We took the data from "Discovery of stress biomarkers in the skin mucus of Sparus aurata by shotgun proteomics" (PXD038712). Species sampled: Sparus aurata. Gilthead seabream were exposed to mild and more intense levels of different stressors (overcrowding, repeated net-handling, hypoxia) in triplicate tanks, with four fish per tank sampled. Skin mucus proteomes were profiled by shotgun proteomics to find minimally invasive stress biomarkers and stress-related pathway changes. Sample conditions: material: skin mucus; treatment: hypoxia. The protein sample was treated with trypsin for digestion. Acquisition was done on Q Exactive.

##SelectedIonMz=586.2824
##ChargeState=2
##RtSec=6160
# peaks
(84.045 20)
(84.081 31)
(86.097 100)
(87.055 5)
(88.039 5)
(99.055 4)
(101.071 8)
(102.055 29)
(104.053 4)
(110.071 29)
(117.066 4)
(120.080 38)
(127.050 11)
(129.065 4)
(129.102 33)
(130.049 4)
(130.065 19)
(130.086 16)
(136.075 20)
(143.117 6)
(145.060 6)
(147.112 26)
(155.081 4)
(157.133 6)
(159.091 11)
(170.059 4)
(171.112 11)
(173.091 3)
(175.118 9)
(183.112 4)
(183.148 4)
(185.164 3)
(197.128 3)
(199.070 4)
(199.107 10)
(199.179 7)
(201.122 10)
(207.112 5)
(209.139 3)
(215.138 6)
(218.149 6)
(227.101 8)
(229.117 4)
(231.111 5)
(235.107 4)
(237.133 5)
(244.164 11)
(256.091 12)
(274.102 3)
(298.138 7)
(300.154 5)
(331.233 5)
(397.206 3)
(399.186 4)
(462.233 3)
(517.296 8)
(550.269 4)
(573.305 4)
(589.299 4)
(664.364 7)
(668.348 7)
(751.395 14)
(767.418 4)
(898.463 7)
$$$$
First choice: GSEFSFADLAK
P(correct): 99%
Also possible: -
Elemental formula: C53H78N12O18
Error: -4.7 ppm
Intensity explained: 60%
Backbone bonds with an ion: 8 of 10
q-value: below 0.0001
Protein match: E3 SUMO-protein ligase RanBP2 (RANBP2, A0A671X3V7)
Location: 1815-1825
Species: Sparus aurata
Order not shown by the fragments: G1-S2, A7-D8
Explained peaks: 86.097 (L/I immonium), 120.080 (F immonium), 129.102 (y(1)-H2O+), 84.081 (K-NH3 immonium), 102.055 (E immonium), 147.112 (y(1)+), 84.045 (E-H2O immonium), 130.086 (y(1)-NH3+), 751.395 (y(7)+), 256.091 (b(3)-H2O+), 127.050 (b(2)-H2O+), 201.122 (y(2)-NH3+), 517.296 (y(5)+), 898.463 (y(8)+), 664.364 (y(6)+), 145.060 (b(2)+), 218.149 (y(2)+), 331.233 (y(3)+), 207.112 (int(FS-CO)), 300.154 (int(ADL)), 88.039 (D immonium), 117.066 (a(2)+), 229.117 (int(DL)), 235.107 (int(FS)), 274.102 (b(3)+)